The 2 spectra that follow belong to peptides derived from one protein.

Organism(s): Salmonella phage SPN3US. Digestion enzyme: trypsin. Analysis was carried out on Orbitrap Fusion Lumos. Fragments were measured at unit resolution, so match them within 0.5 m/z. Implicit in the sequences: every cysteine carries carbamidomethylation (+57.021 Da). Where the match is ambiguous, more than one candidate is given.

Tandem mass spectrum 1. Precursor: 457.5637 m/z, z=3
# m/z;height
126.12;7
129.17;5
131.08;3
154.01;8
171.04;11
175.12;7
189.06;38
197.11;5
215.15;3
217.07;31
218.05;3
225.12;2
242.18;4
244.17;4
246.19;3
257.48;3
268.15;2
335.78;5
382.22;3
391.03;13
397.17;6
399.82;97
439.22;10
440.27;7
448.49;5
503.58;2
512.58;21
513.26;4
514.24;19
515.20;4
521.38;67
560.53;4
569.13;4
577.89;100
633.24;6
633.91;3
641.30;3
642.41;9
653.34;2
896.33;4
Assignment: SEIQDQRPGNAR, probability 99%
What each peak is: 175.12 (y1), 246.19 (y2), 514.24 (y5), 335.78 (y6^2+), 399.82 (y7^2+), 521.38 (y9^2+), 577.89 (y10^2+), 642.41 (y11^2+), 217.07 (b2), 189.06 (a2), 391.03 (y7-18^2+ or y7-17^2+), 512.58 (y9-18^2+ or y9-17^2+), 515.20 (y5 isotope)

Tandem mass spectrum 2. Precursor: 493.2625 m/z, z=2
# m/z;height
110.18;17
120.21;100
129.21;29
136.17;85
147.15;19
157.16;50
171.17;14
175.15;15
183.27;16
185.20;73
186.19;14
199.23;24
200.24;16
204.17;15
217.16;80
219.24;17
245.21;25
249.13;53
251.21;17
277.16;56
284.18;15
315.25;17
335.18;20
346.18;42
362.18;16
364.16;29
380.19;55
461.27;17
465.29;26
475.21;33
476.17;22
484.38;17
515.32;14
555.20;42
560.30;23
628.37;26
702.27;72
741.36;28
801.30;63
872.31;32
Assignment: LAVFGYMGK, probability 99%
What each peak is: 147.15 (y1), 204.17 (y2), 335.18 (y3), 555.20 (y5), 702.27 (y6), 801.30 (y7), 872.31 (y8), 185.20 (b2), 284.18 (b3), 157.16 (a2), 484.38 (prec-18^2+), 120.21 (F immonium), 136.17 (Y immonium)

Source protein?
Uncharacterized protein (SPN3US_0039, G5DED2).

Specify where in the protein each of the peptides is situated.
SEIQDQRPGNAR (2-13), LAVFGYMGK (598-606).

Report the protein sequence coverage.
The protein has 656 residues and they cover 21 of them (3%).